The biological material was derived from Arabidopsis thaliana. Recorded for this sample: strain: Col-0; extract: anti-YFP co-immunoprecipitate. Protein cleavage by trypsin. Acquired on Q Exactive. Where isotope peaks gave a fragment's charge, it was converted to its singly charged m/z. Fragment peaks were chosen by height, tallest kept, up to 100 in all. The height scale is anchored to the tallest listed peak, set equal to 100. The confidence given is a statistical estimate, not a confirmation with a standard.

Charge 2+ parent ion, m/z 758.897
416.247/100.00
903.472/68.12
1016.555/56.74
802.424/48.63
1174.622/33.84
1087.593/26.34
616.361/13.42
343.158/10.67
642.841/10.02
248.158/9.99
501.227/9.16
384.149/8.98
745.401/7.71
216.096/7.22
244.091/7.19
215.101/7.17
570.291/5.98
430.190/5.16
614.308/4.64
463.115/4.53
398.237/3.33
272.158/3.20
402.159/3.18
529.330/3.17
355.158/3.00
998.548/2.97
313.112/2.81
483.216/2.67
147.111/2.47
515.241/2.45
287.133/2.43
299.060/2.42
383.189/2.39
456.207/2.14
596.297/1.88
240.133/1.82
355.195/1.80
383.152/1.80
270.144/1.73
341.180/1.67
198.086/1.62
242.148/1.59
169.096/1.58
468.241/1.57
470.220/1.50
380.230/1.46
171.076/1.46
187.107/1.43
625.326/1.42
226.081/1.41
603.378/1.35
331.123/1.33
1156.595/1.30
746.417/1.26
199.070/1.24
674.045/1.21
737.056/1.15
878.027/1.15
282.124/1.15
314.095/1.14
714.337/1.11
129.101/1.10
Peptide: VDQSALTGESLPATK, confident
Chemical formula: C64H109N17O25
Calculated monoisotopic mass: 1515.7781 Da
Share of listed intensity explained: 88%
Cleavages seen: 12 of 14
Neutral mass: 1515.779 Da
Order not shown by the fragments: V1-D2, P12-A13
Peaks accounted for:
mz,ion
147.111,y1 +K
248.158,y2 +T
416.247,y4 +PA
529.330,y5 +L
616.361,y6 +S
745.401,y7 +E
802.424,y8 +G
903.472,y9 +T
1016.555,y10 +L
1087.593,y11 +A
1174.622,y12 +S
215.101,b2 +VD
343.158,b3 +Q
430.190,b4 +S
501.227,b5 +A
614.308,b6 +L
129.101,y1-H2O
398.237,y4-H2O
998.548,y10-H2O
642.841,y13-H2O++
483.216,b5-H2O
596.297,b6-H2O
187.107,a2
169.096,int. PA
198.086,int. QS-H2O
216.096,int. QS
244.091,int. DQ
270.144,int. PAT
272.158,int. SAL
287.133,int. QSA
313.112,int. DQS-H2O
331.123,int. DQS
402.159,int. DQSA